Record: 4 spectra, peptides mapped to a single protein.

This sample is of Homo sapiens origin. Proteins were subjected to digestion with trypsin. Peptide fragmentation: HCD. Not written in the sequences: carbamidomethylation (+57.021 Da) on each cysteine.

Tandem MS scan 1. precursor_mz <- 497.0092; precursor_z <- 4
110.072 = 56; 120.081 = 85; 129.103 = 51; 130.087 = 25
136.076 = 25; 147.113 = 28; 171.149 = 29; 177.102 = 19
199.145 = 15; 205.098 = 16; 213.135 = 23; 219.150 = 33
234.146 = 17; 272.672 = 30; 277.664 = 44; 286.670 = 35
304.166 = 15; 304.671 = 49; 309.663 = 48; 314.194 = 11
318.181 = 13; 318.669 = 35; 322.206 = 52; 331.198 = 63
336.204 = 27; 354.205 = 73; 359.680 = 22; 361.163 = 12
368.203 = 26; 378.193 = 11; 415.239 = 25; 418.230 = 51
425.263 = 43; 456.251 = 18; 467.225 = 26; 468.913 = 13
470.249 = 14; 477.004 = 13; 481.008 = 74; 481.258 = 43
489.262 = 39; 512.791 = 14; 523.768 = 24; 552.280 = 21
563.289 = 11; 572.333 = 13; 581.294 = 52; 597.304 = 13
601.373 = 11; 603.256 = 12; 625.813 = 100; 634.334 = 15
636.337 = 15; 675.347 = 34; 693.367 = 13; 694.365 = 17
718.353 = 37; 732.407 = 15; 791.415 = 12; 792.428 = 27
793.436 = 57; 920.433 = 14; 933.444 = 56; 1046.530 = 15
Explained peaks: y1 +K 147.113; y2 +S 234.146; y3 +P 331.198; y4 +S 418.230; y5 +Y 581.294; y6 +H 718.353; y6++ 359.680; y8 +SQ 933.444; y8++ 467.225; y9 +I 1046.530; y9++ 523.768; y10++ +F 597.304; y11++ +G 625.813; y12++ +V 675.347; b3 +RGM[+15.9949] 361.163; b4 +K 489.262; b5 +F 636.337; b5++ 318.669; b6++ +V 368.203; b7 +G 792.428; b8++ +F 470.249; b11++ +ISQ 634.334; b12+++ +H 468.913; b14+++ +YS 552.280; y1-H2O 129.103; y1-NH3 130.087; y5-H2O 563.289; b4-CH4SO 425.263; b5-CH4SO 572.333; b5-H2O++ 309.663; p-CH4SO++++ 481.008; internal-GF-CO 177.102; internal-GF 205.098; internal-FVG 304.166; internal-GFI 318.181; imm H 110.072; imm F 120.081; imm Y 136.076; p-CH4SO++++ 13C 481.258
Top candidate: RGM[+15.9949]KFVGFISQHYSPSK
Match probability: 0.99
Also possible: -

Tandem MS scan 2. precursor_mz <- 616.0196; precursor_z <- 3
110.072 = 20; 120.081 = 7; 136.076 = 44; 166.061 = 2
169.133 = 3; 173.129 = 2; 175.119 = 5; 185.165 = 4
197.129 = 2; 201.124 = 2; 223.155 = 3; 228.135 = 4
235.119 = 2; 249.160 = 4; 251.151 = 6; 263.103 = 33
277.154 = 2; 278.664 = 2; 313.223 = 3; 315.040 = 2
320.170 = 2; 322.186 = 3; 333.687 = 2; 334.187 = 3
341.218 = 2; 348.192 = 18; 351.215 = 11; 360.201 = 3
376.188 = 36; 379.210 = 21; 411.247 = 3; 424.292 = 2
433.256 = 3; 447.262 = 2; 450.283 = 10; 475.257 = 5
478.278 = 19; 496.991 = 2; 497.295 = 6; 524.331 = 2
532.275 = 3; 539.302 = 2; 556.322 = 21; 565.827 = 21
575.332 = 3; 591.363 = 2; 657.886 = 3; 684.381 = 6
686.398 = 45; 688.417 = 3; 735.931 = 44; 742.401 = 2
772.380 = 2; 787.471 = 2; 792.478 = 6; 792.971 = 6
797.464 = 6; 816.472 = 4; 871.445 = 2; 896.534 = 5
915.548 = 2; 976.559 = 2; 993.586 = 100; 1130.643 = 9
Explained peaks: y1 +R 175.119; y3 +GQ 360.201; y5 +PV 556.322; y5++ 278.664; y6 +Q 684.381; y7 +I 797.464; y8 +V 896.534; y9 +P 993.586; y9++ 497.295; y10 +H 1130.643; y10++ 565.827; y12++ +AI 657.886; y13++ +G 686.398; y14++ +V 735.931; y15++ +I 792.478; b2 +[+42.0106]-GY 263.103; b3 +I 376.188; b4 +V 475.257; b5 +G 532.275; y9-NH3 976.559; a3 348.192; a4 447.262; internal-PV-CO 169.133; internal-PV 197.129; internal-IH-CO 223.155; internal-VGA 228.135; internal-HP 235.119; internal-YI-CO 249.160; internal-IH 251.151; internal-YI 277.154; internal-AIH 322.186; internal-HPV 334.187; internal-VIQ 341.218; internal-GAIH 379.210; imm H 110.072; imm Y 136.076
Top candidate: [+42.0106]-GYIVGAIHPVIQPVGQR
Match probability: 0.99
Also possible: -

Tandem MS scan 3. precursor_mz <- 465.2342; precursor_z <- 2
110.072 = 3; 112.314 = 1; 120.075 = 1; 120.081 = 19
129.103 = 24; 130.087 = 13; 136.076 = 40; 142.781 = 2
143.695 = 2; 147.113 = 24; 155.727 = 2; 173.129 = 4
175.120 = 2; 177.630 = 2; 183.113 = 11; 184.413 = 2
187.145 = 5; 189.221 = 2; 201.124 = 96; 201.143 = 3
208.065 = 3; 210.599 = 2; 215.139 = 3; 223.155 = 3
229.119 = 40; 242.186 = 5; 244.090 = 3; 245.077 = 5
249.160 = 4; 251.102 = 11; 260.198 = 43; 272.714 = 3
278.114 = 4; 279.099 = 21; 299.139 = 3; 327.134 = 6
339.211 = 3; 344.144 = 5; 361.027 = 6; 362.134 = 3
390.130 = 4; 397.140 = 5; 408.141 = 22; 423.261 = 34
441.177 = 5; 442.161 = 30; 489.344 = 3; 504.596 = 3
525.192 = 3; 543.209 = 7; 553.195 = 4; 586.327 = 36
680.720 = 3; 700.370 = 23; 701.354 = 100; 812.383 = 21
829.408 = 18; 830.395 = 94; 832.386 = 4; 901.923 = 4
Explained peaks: y1 +K 147.113; y2 +L 260.198; y3 +Y 423.261; y4 +Y 586.327; y5 +N[+0.9840] 701.354; y6 +E 830.395; b2 +VE 229.119; b3 +N[+0.9840] 344.144; y1-H2O 129.103; y1-NH3 130.087; y2-H2O 242.186; y6-H2O 812.383; a2 201.124; internal-EN[+0.9840] 245.077; internal-N[+0.9840]Y-CO 251.102; internal-N[+0.9840]Y 279.099; internal-YY-CO 299.139; internal-YY 327.134; internal-EN[+0.9840]Y-H2O 390.130; internal-EN[+0.9840]Y 408.141; internal-N[+0.9840]YY 442.161; imm Y 136.076
Top candidate: VEN[+0.9840]YYLK
Match probability: 0.99
Also possible: -

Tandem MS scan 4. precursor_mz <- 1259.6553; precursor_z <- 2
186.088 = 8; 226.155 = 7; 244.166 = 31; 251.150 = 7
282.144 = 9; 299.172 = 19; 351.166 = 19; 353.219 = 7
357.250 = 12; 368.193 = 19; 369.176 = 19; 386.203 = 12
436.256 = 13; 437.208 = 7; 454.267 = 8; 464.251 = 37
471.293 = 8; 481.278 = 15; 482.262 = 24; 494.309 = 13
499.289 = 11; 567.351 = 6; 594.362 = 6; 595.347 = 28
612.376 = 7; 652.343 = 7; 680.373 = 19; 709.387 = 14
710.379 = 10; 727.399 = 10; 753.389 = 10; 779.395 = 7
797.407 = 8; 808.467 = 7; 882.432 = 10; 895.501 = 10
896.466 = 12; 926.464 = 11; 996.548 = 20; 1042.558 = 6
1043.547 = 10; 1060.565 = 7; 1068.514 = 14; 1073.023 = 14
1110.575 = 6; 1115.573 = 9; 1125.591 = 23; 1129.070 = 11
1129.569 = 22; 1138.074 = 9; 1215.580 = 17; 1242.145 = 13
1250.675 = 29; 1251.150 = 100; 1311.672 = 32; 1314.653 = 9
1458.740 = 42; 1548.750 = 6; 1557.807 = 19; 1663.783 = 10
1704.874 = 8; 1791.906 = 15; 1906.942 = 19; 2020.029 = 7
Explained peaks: y2 +PK 244.166; y3 +L 357.250; y4 +H 494.309; y6 +GE 680.373; y7 +K 808.467; y8 +S 895.501; y9 +T 996.548; y10 +E 1125.591; y11 +W 1311.672; y12 +F 1458.740; y13 +V 1557.807; y14 +F 1704.874; y15 +S 1791.906; y15++ 896.466; y16 +D 1906.942; y17 +I 2020.029; y19++ +SL 1110.575; b2 +QG 186.088; b3 +L 299.172; b4 +S 386.203; b5 +L 499.289; b6 +I 612.376; b7 +D 727.399; b10 +SFV 1060.565; b20++ 1138.074; y2-H2O 226.155; b3-NH3 282.144; b4-H2O 368.193; b4-NH3 369.176; b5-H2O 481.278; b5-NH3 482.262; b6-H2O 594.362; b6-NH3 595.347; b7-H2O 709.387; b7-NH3 710.379; b8-NH3 797.407; b10-H2O 1042.558; b10-NH3 1043.547; b19-NH3++ 1073.023; b20-H2O++ 1129.070; b20-NH3++ 1129.569; a5 471.293; p-NH3++ 1251.150; internal-HL 251.150
Top candidate: QGLSLIDSFVFWETSKGEHLPK
Match probability: 0.99
Also possible: -

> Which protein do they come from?
Raftlin-2 (RFTN2, Q52LD8).

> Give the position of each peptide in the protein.
VENYYLK (66-72), GYIVGAIHPVIQPVGQR (73-89), RGMKFVGFISQHYSPSK (153-169), QGLSLIDSFVFWETSKGEHLPK (294-315).

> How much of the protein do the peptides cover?
The sequence coverage is 63 of 501 residues, equal to 13%.